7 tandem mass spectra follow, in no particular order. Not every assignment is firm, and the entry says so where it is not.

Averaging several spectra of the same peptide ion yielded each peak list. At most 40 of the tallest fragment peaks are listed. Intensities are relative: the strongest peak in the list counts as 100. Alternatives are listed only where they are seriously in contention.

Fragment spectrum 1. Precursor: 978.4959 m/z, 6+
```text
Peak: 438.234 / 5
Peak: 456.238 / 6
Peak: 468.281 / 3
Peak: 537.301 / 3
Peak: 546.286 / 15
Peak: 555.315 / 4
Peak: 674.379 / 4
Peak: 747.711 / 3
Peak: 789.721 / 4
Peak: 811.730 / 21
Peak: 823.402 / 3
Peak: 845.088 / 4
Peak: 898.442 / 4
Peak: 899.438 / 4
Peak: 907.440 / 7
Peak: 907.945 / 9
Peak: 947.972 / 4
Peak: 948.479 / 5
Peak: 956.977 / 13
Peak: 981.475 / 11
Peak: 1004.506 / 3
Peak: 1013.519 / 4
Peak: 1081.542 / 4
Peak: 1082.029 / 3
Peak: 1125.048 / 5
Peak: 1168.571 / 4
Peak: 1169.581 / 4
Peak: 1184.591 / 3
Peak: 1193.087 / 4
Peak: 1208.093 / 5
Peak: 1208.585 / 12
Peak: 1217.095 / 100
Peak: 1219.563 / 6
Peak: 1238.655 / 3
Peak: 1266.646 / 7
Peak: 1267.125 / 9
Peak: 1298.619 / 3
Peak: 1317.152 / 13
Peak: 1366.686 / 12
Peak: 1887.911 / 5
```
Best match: TVSWNSGALTSGVHTFPAVLQSSGLYSLSSVVTVPSSSLGTQTYIC[Carbamidomethyl]NVNHKPSNTK 0.90
Assignments:
```text
Peak: 438.234 / 5 none
Peak: 456.238 / 6 none
Peak: 468.281 / 3 none
Peak: 537.301 / 3 none
Peak: 546.286 / 15 y(5)+
Peak: 555.315 / 4 none
Peak: 674.379 / 4 y(6)+
Peak: 747.711 / 3 none
Peak: 789.721 / 4 none
Peak: 811.730 / 21 y(22)+++
Peak: 823.402 / 3 b(16)++
Peak: 845.088 / 4 none
Peak: 898.442 / 4 b(9)-H2O+
Peak: 899.438 / 4 b(9)-NH3+
Peak: 907.440 / 7 b(18)++
Peak: 907.945 / 9 b(18)++ M+1
Peak: 947.972 / 4 b(19)-H2O++
Peak: 948.479 / 5 b(19)-NH3++
Peak: 956.977 / 13 b(19)++
Peak: 981.475 / 11 y(17)++
Peak: 1004.506 / 3 b(20)-H2O++
Peak: 1013.519 / 4 b(20)++
Peak: 1081.542 / 4 y(19)++
Peak: 1082.029 / 3 y(19)++ M+1
Peak: 1125.048 / 5 y(20)++
Peak: 1168.571 / 4 y(21)++
Peak: 1169.581 / 4 none
Peak: 1184.591 / 3 b(24)-NH3++
Peak: 1193.087 / 4 b(24)++
Peak: 1208.093 / 5 y(22)-H2O++
Peak: 1208.585 / 12 y(22)-NH3++
Peak: 1217.095 / 100 y(22)++
Peak: 1219.563 / 6 none
Peak: 1238.655 / 3 none
Peak: 1266.646 / 7 y(23)++
Peak: 1267.125 / 9 none
Peak: 1298.619 / 3 y(11)+
Peak: 1317.152 / 13 y(24)++
Peak: 1366.686 / 12 y(25)++
Peak: 1887.911 / 5 y(16)-NH3+
```

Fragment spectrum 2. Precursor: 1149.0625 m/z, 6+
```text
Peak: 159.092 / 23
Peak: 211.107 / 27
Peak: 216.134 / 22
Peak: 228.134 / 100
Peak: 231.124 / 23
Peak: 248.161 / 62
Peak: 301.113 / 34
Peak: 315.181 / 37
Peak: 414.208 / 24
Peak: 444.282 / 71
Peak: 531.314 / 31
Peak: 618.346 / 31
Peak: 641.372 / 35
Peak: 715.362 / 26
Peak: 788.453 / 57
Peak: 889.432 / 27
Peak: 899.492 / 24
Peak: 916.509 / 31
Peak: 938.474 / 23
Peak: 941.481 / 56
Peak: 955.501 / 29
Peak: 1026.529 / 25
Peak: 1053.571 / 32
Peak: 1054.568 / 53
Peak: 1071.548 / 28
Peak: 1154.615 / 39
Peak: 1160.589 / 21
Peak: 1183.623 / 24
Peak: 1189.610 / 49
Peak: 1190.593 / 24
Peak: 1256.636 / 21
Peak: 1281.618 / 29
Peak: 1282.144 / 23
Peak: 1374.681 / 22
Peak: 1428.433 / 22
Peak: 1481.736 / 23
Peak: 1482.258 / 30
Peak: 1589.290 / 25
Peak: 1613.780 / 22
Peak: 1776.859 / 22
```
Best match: VQWKVDNALQSGNSQESVTEQDSKDSTYSLSSTLTLSKADYEKHKVYAC[Carbamidomethyl]EVTHQGLSSPVTK 0.90
Assignments:
```text
Peak: 159.092 / 23 imm(W)
Peak: 211.107 / 27 b(2)-NH3+
Peak: 216.134 / 22 internal SK
Peak: 228.134 / 100 b(2)+
Peak: 231.124 / 23 none
Peak: 248.161 / 62 y(2)+
Peak: 301.113 / 34 internal DNA
Peak: 315.181 / 37 internal WK
Peak: 414.208 / 24 b(3)+
Peak: 444.282 / 71 y(4)+
Peak: 531.314 / 31 y(5)+
Peak: 618.346 / 31 y(6)+
Peak: 641.372 / 35 b(5)+
Peak: 715.362 / 26 none
Peak: 788.453 / 57 y(8)+
Peak: 889.432 / 27 none
Peak: 899.492 / 24 y(9)-NH3+
Peak: 916.509 / 31 y(9)+
Peak: 938.474 / 23 y(17)++
Peak: 941.481 / 56 b(8)+
Peak: 955.501 / 29 none
Peak: 1026.529 / 25 none
Peak: 1053.571 / 32 y(10)+
Peak: 1054.568 / 53 b(9)+
Peak: 1071.548 / 28 none
Peak: 1154.615 / 39 y(11)+
Peak: 1160.589 / 21 none
Peak: 1183.623 / 24 none
Peak: 1189.610 / 49 none
Peak: 1190.593 / 24 none
Peak: 1256.636 / 21 none
Peak: 1281.618 / 29 none
Peak: 1282.144 / 23 none
Peak: 1374.681 / 22 none
Peak: 1428.433 / 22 none
Peak: 1481.736 / 23 none
Peak: 1482.258 / 30 none
Peak: 1589.290 / 25 none
Peak: 1613.780 / 22 y(15)+
Peak: 1776.859 / 22 y(16)+
```

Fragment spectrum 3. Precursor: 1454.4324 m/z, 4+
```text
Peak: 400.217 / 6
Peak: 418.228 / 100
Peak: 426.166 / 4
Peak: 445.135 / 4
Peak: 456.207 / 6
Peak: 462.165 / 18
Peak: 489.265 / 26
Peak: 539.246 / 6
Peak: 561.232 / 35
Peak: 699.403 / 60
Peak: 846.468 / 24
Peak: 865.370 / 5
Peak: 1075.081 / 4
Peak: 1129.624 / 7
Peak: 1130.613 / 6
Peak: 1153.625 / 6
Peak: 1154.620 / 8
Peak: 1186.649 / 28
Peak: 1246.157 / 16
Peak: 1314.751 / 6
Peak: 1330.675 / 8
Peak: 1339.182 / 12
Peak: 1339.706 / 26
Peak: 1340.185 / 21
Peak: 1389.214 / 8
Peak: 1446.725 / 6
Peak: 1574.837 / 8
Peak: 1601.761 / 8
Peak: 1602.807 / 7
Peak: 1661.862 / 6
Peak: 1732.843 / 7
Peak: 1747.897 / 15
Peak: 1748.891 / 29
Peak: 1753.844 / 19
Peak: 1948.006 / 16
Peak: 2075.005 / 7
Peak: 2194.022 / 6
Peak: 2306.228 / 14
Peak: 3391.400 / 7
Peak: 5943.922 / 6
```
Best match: VTNMDPADTATYYC[Carbamidomethyl]ARDM[Oxidation]IFNFYFDVWGQGTTVTVSSASTKGPSVFPLAPSSK 0.70; else VTNMDP[Oxidation]ADTATYYC[Carbamidomethyl]ARDMIFNFYFDVWGQGTTVTVSSASTKGPSVFPLAPSSK 0.05; else VTNMDPADTATYYC[Carbamidomethyl]ARDMIFNFYFDVW[Oxidation]GQGTTVTVSSASTKGPSVFPLAPSSK 0.05; else VTNM[Oxidation]DPADTATYYC[Carbamidomethyl]ARDMIFNFYFDVWGQGTTVTVSSASTKGPSVFPLAPSSK 0.05
The site of the modification is ambiguous.
Assignments, taking the likeliest candidate:
```text
Peak: 400.217 / 6 y(4)-H2O+
Peak: 418.228 / 100 y(4)+
Peak: 426.166 / 4 internal YFD
Peak: 445.135 / 4 none
Peak: 456.207 / 6 internal PADTA
Peak: 462.165 / 18 internal TNMD
Peak: 489.265 / 26 y(5)+
Peak: 539.246 / 6 none
Peak: 561.232 / 35 b(5)+
Peak: 699.403 / 60 y(7)+
Peak: 846.468 / 24 y(8)+
Peak: 865.370 / 5 none
Peak: 1075.081 / 4 none
Peak: 1129.624 / 7 y(11)+
Peak: 1130.613 / 6 y(11)+ M+1
Peak: 1153.625 / 6 y(24)++
Peak: 1154.620 / 8 none
Peak: 1186.649 / 28 y(12)+
Peak: 1246.157 / 16 y(26)++
Peak: 1314.751 / 6 y(13)+
Peak: 1330.675 / 8 y(27)-NH3++
Peak: 1339.182 / 12 y(27)++
Peak: 1339.706 / 26 none
Peak: 1340.185 / 21 none
Peak: 1389.214 / 8 none
Peak: 1446.725 / 6 none
Peak: 1574.837 / 8 none
Peak: 1601.761 / 8 none
Peak: 1602.807 / 7 none
Peak: 1661.862 / 6 none
Peak: 1732.843 / 7 none
Peak: 1747.897 / 15 y(18)+
Peak: 1748.891 / 29 y(18)+ M+1
Peak: 1753.844 / 19 none
Peak: 1948.006 / 16 y(20)+
Peak: 2075.005 / 7 none
Peak: 2194.022 / 6 none
Peak: 2306.228 / 14 y(24)+
Peak: 3391.400 / 7 none
Peak: 5943.922 / 6 none
```

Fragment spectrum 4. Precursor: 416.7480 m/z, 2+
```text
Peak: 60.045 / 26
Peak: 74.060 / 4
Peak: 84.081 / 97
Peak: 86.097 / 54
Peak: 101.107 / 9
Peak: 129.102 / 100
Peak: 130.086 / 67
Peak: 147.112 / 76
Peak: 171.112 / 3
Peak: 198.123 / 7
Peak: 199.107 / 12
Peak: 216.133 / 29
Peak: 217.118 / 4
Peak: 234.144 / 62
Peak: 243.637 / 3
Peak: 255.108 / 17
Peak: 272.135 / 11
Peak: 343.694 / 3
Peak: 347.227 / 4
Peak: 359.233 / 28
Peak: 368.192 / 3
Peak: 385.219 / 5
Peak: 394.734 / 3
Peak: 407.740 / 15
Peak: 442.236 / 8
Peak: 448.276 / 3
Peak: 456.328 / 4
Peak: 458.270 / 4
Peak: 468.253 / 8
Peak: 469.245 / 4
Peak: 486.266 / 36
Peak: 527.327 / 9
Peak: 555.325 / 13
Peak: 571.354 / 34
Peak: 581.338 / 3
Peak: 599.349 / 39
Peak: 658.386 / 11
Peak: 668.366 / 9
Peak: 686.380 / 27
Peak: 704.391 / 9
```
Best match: DRLTISK 0.99
Assignments:
```text
Peak: 60.045 / 26 imm(S)
Peak: 74.060 / 4 imm(T)
Peak: 84.081 / 97 imm(K-NH3)
Peak: 86.097 / 54 imm(L/I)
Peak: 101.107 / 9 imm(K)
Peak: 129.102 / 100 y(1)-H2O+
Peak: 130.086 / 67 y(1)-NH3+
Peak: 147.112 / 76 y(1)+
Peak: 171.112 / 3 none
Peak: 198.123 / 7 none
Peak: 199.107 / 12 none
Peak: 216.133 / 29 y(2)-H2O+
Peak: 217.118 / 4 y(2)-NH3+
Peak: 234.144 / 62 y(2)+
Peak: 243.637 / 3 b(4)++
Peak: 255.108 / 17 b(2)-NH3+
Peak: 272.135 / 11 b(2)+
Peak: 343.694 / 3 b(6)++
Peak: 347.227 / 4 y(3)+
Peak: 359.233 / 28 y(6)++
Peak: 368.192 / 3 b(3)-NH3+
Peak: 385.219 / 5 b(3)+
Peak: 394.734 / 3 none
Peak: 407.740 / 15 parent-H2O++
Peak: 442.236 / 8 none
Peak: 448.276 / 3 y(4)+
Peak: 456.328 / 4 none
Peak: 458.270 / 4 a(4)+
Peak: 468.253 / 8 b(4)-H2O+
Peak: 469.245 / 4 none
Peak: 486.266 / 36 b(4)+
Peak: 527.327 / 9 none
Peak: 555.325 / 13 none
Peak: 571.354 / 34 a(5)+
Peak: 581.338 / 3 b(5)-H2O+
Peak: 599.349 / 39 b(5)+
Peak: 658.386 / 11 a(6)+
Peak: 668.366 / 9 b(6)-H2O+
Peak: 686.380 / 27 b(6)+
Peak: 704.391 / 9 none
```

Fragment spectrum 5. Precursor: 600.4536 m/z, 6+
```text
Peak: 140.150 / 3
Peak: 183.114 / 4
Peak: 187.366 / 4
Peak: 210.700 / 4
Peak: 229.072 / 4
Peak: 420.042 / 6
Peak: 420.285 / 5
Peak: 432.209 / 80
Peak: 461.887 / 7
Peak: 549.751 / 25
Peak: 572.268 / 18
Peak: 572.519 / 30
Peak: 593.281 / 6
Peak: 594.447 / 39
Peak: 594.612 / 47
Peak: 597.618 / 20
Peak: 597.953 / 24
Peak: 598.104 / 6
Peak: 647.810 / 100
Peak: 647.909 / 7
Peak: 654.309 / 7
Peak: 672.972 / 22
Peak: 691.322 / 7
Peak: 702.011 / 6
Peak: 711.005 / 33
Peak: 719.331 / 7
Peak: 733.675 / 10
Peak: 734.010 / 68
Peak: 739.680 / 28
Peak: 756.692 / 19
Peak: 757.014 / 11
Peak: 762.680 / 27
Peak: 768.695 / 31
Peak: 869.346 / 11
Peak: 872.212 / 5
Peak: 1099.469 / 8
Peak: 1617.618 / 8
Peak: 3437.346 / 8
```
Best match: ADYEKHKVYAC[Carbamidomethyl]EVTHQGLSSPVTKSFNRGEC[Carbamidomethyl] 0.60
Assignments:
```text
Peak: 140.150 / 3 none
Peak: 183.114 / 4 none
Peak: 187.366 / 4 none
Peak: 210.700 / 4 none
Peak: 229.072 / 4 none
Peak: 420.042 / 6 none
Peak: 420.285 / 5 none
Peak: 432.209 / 80 y(11)+++
Peak: 461.887 / 7 none
Peak: 549.751 / 25 y(9)++
Peak: 572.268 / 18 none
Peak: 572.519 / 30 none
Peak: 593.281 / 6 none
Peak: 594.447 / 39 none
Peak: 594.612 / 47 none
Peak: 597.618 / 20 parent-NH3^6
Peak: 597.953 / 24 none
Peak: 598.104 / 6 none
Peak: 647.810 / 100 y(11)++
Peak: 647.909 / 7 none
Peak: 654.309 / 7 none
Peak: 672.972 / 22 b(17)+++
Peak: 691.322 / 7 y(12)++
Peak: 702.011 / 6 y(19)+++
Peak: 711.005 / 33 none
Peak: 719.331 / 7 none
Peak: 733.675 / 10 none
Peak: 734.010 / 68 none
Peak: 739.680 / 28 b(19)+++
Peak: 756.692 / 19 none
Peak: 757.014 / 11 none
Peak: 762.680 / 27 none
Peak: 768.695 / 31 b(20)+++
Peak: 869.346 / 11 y(7)+
Peak: 872.212 / 5 none
Peak: 1099.469 / 8 none
Peak: 1617.618 / 8 none
Peak: 3437.346 / 8 none
```

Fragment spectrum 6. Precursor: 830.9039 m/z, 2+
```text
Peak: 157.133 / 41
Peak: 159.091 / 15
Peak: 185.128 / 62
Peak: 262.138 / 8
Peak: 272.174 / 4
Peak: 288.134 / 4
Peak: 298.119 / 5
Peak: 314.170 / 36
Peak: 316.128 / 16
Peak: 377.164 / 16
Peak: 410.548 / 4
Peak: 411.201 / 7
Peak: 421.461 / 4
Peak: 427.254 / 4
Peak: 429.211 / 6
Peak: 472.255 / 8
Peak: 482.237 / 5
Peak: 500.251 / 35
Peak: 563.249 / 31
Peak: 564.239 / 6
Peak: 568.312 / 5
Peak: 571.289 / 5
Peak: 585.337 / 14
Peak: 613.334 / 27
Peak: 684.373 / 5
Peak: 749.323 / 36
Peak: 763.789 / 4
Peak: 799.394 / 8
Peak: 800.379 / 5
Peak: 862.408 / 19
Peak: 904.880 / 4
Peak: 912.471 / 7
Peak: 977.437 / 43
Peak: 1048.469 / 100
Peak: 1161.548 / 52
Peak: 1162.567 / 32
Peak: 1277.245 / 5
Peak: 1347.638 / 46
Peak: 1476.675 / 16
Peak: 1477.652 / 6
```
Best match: ALEWLADIWWDDK 0.99
Assignments:
```text
Peak: 157.133 / 41 a(2)+
Peak: 159.091 / 15 imm(W)
Peak: 185.128 / 62 b(2)+
Peak: 262.138 / 8 y(2)+
Peak: 272.174 / 4 none
Peak: 288.134 / 4 internal EW-CO
Peak: 298.119 / 5 internal EW-H2O
Peak: 314.170 / 36 b(3)+
Peak: 316.128 / 16 internal EW
Peak: 377.164 / 16 y(3)+
Peak: 410.548 / 4 none
Peak: 411.201 / 7 internal LEW-H2O
Peak: 421.461 / 4 none
Peak: 427.254 / 4 none
Peak: 429.211 / 6 internal LEW
Peak: 472.255 / 8 a(4)+
Peak: 482.237 / 5 b(4)-H2O+
Peak: 500.251 / 35 b(4)+
Peak: 563.249 / 31 y(4)+
Peak: 564.239 / 6 none
Peak: 568.312 / 5 none
Peak: 571.289 / 5 none
Peak: 585.337 / 14 a(5)+
Peak: 613.334 / 27 b(5)+
Peak: 684.373 / 5 b(6)+
Peak: 749.323 / 36 y(5)+
Peak: 763.789 / 4 none
Peak: 799.394 / 8 b(7)+
Peak: 800.379 / 5 none
Peak: 862.408 / 19 y(6)+
Peak: 904.880 / 4 none
Peak: 912.471 / 7 b(8)+
Peak: 977.437 / 43 y(7)+
Peak: 1048.469 / 100 y(8)+
Peak: 1161.548 / 52 y(9)+
Peak: 1162.567 / 32 y(9)+ M+1
Peak: 1277.245 / 5 none
Peak: 1347.638 / 46 y(10)+
Peak: 1476.675 / 16 y(11)+
Peak: 1477.652 / 6 none
```

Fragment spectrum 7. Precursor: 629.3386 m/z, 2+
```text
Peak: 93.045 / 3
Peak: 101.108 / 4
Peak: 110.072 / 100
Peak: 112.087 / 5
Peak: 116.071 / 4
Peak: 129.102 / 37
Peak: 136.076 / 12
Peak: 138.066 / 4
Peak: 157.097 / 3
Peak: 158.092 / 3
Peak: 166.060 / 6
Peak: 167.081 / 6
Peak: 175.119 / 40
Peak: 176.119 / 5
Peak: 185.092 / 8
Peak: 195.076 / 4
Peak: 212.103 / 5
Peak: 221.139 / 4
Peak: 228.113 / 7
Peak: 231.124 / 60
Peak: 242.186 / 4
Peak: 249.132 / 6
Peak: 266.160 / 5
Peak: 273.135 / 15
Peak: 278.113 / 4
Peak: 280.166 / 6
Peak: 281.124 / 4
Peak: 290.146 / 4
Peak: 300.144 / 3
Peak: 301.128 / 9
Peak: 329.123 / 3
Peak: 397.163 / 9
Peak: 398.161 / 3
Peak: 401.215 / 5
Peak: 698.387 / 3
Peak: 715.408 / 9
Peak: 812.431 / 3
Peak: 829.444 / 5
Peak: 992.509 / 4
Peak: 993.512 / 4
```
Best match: KHYNPSLKDR 0.99
Assignments:
```text
Peak: 93.045 / 3 none
Peak: 101.108 / 4 a(1)+
Peak: 110.072 / 100 imm(H)
Peak: 112.087 / 5 imm(R-NH3)
Peak: 116.071 / 4 none
Peak: 129.102 / 37 none
Peak: 136.076 / 12 imm(Y)
Peak: 138.066 / 4 none
Peak: 157.097 / 3 internal PS-CO
Peak: 158.092 / 3 y(1)-NH3+
Peak: 166.060 / 6 none
Peak: 167.081 / 6 internal PS-H2O
Peak: 175.119 / 40 y(1)+
Peak: 176.119 / 5 y(1)+ M+1
Peak: 185.092 / 8 internal PS
Peak: 195.076 / 4 none
Peak: 212.103 / 5 internal NP
Peak: 221.139 / 4 none
Peak: 228.113 / 7 none
Peak: 231.124 / 60 none
Peak: 242.186 / 4 internal LK
Peak: 249.132 / 6 b(2)-NH3+
Peak: 266.160 / 5 b(2)+
Peak: 273.135 / 15 internal HY-CO
Peak: 278.113 / 4 internal YN
Peak: 280.166 / 6 none
Peak: 281.124 / 4 none
Peak: 290.146 / 4 y(2)+
Peak: 300.144 / 3 none
Peak: 301.128 / 9 internal HY
Peak: 329.123 / 3 none
Peak: 397.163 / 9 none
Peak: 398.161 / 3 none
Peak: 401.215 / 5 none
Peak: 698.387 / 3 y(6)-NH3+
Peak: 715.408 / 9 y(6)+
Peak: 812.431 / 3 y(7)-NH3+
Peak: 829.444 / 5 y(7)+
Peak: 992.509 / 4 y(8)+
Peak: 993.512 / 4 y(8)+ M+1
```

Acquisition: Fragmentation method: HCD.